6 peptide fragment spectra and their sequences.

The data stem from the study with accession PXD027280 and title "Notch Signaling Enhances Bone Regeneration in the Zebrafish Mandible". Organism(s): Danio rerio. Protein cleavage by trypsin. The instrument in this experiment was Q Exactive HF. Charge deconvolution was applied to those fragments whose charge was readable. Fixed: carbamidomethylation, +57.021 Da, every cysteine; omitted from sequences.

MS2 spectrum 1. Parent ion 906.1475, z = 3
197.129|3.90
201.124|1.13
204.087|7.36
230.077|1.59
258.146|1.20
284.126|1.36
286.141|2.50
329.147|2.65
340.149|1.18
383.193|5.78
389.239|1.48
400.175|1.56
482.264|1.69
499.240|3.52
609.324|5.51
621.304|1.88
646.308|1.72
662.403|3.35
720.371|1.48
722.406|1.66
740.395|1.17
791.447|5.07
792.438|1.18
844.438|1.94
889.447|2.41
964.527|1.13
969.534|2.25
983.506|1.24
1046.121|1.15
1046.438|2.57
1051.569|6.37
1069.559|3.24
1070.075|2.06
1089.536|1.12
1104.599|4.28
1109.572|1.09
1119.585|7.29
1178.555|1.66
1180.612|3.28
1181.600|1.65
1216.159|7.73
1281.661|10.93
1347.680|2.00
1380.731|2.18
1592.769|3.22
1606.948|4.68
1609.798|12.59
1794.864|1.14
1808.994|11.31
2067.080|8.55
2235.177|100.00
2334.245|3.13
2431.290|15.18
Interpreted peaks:
197.129 → internal VP
258.146 → a3
286.141 → b3
383.193 → b4
482.264 → b5
969.534 → y18^2
1069.559 → y20^2
1109.572 → y21-NH3^2
1216.159 → y23^2
1606.948 → y15
1808.994 → y17
2067.080 → y19
2235.177 → y21
2334.245 → y22
2431.290 → y23
Peptide call: ADVPVPAEESDQLLIRPLGAGQEVGR
Confidence in the match: 90%
Could also be: none
Elemental formula: C117H194N34O40; Calculated monoisotopic mass: 2715.4192 Da; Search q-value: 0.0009; From protein: Cleavage and polyadenylation specificity factor subunit 3 (cpsf3, Q6DRG6)

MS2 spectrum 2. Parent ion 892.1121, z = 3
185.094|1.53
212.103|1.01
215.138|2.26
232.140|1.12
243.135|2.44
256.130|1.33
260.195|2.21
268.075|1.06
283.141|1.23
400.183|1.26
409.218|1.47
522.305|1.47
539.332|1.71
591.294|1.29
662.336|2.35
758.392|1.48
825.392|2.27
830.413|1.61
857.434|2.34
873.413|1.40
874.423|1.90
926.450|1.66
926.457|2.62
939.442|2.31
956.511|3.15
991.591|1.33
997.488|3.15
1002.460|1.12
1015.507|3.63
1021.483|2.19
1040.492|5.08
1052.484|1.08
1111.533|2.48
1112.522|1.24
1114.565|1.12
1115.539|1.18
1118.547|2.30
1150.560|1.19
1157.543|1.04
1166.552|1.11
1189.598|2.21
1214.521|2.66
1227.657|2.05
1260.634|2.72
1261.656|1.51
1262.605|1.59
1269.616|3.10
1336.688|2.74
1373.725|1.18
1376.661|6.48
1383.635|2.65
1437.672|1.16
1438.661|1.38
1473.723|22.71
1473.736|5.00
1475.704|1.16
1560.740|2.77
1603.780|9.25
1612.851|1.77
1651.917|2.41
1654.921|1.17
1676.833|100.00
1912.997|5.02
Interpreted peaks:
185.094 → b2
256.130 → b3
260.195 → y2
591.294 → y5
830.413 → y15^2
857.434 → b9
926.457 → b10-H2O
997.488 → b11-H2O
1015.507 → b11
1052.484 → y9
1114.565 → b12
1150.560 → y22-H2O^2
1262.605 → y11-NH3
1376.661 → y12
1473.723 → y13
1560.740 → y14
Peptide call: SPATSSLNVSAVSPPNLNEAFSEDLK
Confidence in the match: 90%
Could also be: none
Elemental formula: C115H184N30O43; Calculated monoisotopic mass: 2673.3134 Da; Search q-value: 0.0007; From protein: Alkylglycerone-phosphate synthase (agps, Q7ZVJ9)

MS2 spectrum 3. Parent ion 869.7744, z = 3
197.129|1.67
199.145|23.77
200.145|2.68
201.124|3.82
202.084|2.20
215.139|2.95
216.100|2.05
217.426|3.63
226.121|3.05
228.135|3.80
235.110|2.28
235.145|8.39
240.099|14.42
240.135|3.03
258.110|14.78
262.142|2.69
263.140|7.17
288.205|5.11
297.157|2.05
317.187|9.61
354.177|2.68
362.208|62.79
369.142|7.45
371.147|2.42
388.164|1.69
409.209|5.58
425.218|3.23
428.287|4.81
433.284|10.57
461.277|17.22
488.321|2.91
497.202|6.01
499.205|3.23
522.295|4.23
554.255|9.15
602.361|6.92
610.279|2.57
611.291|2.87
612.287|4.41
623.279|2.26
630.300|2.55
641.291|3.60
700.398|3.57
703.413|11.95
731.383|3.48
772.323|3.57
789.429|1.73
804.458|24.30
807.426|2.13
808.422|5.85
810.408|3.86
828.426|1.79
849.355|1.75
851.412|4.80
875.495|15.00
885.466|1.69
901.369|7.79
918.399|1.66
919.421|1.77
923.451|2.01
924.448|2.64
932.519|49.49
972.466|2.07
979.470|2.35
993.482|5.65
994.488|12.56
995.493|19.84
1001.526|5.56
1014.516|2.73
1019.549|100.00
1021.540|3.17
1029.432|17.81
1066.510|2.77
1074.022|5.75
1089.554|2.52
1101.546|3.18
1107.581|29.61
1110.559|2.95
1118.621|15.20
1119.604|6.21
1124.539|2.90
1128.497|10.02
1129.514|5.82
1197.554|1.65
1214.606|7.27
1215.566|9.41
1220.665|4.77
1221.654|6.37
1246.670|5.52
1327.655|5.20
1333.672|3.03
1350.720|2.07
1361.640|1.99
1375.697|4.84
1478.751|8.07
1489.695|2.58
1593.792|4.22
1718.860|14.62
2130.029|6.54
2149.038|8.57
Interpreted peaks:
197.129 → internal VP
199.145 → b2
201.124 → internal TV
216.100 → internal TN
228.135 → internal QV
235.145 → internal VY-CO
240.099 → internal EQ-H2O
240.135 → internal PAA
258.110 → internal EQ
263.140 → internal VY
288.205 → y2
297.157 → internal PAAG
354.177 → internal PAAGG
362.208 → b3
425.218 → internal PAAGGA
433.284 → a4
461.277 → b4
488.321 → y4
602.361 → y5
700.398 → b7
703.413 → y6
804.458 → y7
875.495 → y8
932.519 → y9
1001.526 → y10-H2O
1014.516 → b11
1019.549 → y10
1074.022 → y22^2
1101.546 → b12
1118.621 → y11
1214.606 → b13-H2O
1246.670 → y12
1361.640 → b14
1375.697 → y13
1489.695 → b15
1593.792 → y15
2130.029 → y22-NH3
Peptide call: VVYVPAAGGAESMEQVSGATTNTVLR
Confidence in the match: 99%
Could also be: none
Elemental formula: C111H183N31O39S; Calculated monoisotopic mass: 2606.3010 Da; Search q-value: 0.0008; From protein: Collagen alpha-1(XII) chain (col12a1b, A0A8M6YWS8)

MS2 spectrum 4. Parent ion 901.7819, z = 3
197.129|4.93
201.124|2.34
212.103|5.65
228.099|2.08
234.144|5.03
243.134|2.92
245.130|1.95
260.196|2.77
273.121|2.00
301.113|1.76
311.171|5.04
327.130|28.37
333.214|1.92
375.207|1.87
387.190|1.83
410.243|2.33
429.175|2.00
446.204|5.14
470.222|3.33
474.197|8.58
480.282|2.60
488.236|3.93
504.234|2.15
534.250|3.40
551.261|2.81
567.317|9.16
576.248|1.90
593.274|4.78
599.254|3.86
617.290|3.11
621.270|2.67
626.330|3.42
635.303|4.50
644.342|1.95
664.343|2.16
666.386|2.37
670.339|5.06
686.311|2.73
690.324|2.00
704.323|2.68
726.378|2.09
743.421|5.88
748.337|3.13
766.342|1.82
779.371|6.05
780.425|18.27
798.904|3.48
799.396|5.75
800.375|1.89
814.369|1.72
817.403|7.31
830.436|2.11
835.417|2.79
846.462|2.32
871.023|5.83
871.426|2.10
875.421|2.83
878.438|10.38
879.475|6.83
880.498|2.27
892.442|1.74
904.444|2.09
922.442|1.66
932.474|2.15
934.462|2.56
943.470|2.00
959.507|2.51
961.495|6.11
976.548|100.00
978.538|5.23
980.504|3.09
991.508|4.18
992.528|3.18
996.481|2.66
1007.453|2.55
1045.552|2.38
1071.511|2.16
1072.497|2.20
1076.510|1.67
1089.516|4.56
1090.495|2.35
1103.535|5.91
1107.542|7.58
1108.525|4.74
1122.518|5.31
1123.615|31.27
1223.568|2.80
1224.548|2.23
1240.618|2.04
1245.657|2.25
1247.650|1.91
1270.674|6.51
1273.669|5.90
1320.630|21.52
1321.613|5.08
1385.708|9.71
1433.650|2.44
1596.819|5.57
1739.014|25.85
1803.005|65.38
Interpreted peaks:
197.129 → internal PV
201.124 → internal SL
212.103 → internal PN
228.099 → b3-H2O
234.144 → y2
243.134 → internal LE
245.130 → internal FP
273.121 → internal SGQ
311.171 → internal PVN
327.130 → internal PND
333.214 → y3
387.190 → internal GSLE
470.222 → b5-H2O
474.197 → internal PNDF
480.282 → y4
488.236 → b5
567.317 → y5
617.290 → b6-H2O
621.270 → internal PNDFF
635.303 → b6
644.342 → internal PVNVSF
666.386 → y6
704.323 → b7-H2O
780.425 → y7
798.904 → y14^2
817.403 → b8-H2O
835.417 → b8
904.444 → b9-H2O
922.442 → b9
959.507 → y9-NH3
976.548 → y9
991.508 → y18^2
1089.516 → b11-H2O
1090.495 → b11-NH3
1107.542 → b11
1123.615 → y10
1270.674 → y11
1385.708 → y12
1433.650 → b14
1596.819 → y14
Peptide call: TGSLEFSISGQPNDFFPVNVSFVSK
Confidence in the match: 99%
Could also be: none
Elemental formula: C124H183N29O39; Calculated monoisotopic mass: 2702.3228 Da; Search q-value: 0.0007; From protein: Coatomer subunit delta (arcn1a, Q7ZW27)

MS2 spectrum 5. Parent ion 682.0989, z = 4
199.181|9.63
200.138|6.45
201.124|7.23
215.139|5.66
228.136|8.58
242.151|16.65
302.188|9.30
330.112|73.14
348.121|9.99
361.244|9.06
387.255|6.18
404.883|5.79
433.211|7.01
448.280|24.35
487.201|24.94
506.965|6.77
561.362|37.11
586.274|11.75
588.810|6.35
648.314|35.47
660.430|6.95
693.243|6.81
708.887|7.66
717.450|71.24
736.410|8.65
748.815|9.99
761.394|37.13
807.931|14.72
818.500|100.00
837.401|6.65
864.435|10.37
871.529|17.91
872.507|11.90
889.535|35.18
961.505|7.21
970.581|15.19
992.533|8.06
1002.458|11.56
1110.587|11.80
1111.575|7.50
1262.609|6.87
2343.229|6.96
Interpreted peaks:
200.138 → internal QV-CO
201.124 → internal TV
215.139 → internal TL
228.136 → internal QV
242.151 → internal LQ
330.112 → b3-H2O
348.121 → b3
361.244 → y3
448.280 → y4
561.362 → y5
660.430 → y6
693.243 → b6-H2O
717.450 → y7
748.815 → b13^2
818.500 → y8
871.529 → y9-H2O
872.507 → y9-NH3
889.535 → y9
970.581 → y10-H2O
Peptide call: EAM[+15.9949]FDTYDTVHAVLQVATGVISTLK
Confidence in the match: 90%
Could also be: none
Elemental formula: C121H193N29O40S; Calculated monoisotopic mass: 2724.3680 Da; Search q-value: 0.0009; From protein: Argininosuccinate lyase isoform X1 (asl, A0AC58I896)

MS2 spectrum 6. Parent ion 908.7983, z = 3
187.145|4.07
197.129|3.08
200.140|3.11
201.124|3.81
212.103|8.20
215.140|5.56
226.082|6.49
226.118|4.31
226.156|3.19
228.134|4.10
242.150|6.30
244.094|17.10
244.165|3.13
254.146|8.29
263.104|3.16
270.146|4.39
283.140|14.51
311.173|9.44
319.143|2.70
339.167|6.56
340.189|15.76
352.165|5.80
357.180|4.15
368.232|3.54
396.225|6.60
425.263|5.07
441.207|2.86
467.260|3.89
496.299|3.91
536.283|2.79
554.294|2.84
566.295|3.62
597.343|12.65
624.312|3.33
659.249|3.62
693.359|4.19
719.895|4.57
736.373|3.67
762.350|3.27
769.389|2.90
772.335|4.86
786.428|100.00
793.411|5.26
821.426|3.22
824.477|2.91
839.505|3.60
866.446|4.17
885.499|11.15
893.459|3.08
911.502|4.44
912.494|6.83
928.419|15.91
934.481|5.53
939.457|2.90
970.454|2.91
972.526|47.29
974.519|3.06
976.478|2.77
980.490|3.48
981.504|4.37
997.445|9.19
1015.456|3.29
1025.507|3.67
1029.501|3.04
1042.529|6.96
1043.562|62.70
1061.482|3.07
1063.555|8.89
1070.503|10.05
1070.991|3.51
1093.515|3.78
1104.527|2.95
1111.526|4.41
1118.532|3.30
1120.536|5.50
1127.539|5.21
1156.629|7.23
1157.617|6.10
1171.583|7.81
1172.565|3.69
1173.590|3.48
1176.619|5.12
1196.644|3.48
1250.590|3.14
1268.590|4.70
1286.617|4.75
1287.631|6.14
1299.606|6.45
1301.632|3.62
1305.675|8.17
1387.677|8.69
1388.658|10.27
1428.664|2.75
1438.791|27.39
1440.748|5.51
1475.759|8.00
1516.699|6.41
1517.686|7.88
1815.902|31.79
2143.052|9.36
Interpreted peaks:
212.103 → internal PGG
226.118 → internal APG
242.150 → internal GAL
244.094 → internal DGA
283.140 → internal APGG
311.173 → internal VPN
357.180 → internal DGAL
396.225 → internal PGGAI
467.260 → internal PGGAIA
659.249 → b7
719.895 → y14^2
769.389 → y6-NH3
772.335 → b8
786.428 → y6
885.499 → y7
928.419 → b10
972.526 → y8
997.445 → b11-H2O
1015.456 → b11
1043.562 → y9
1156.629 → y10
1196.644 → y25-H2O^2
1268.590 → b14-H2O
1286.617 → b14
1287.631 → b14 isotope
1438.791 → y14
Peptide call: GPCTDGALGVSISAPGGAIASVPNWTLR
Confidence in the match: 90%
Could also be: none
Elemental formula: C118H190N34O38S; Calculated monoisotopic mass: 2723.3701 Da; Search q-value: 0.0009; From protein: Tripeptidyl-peptidase 2 (tpp2, R4GDQ0)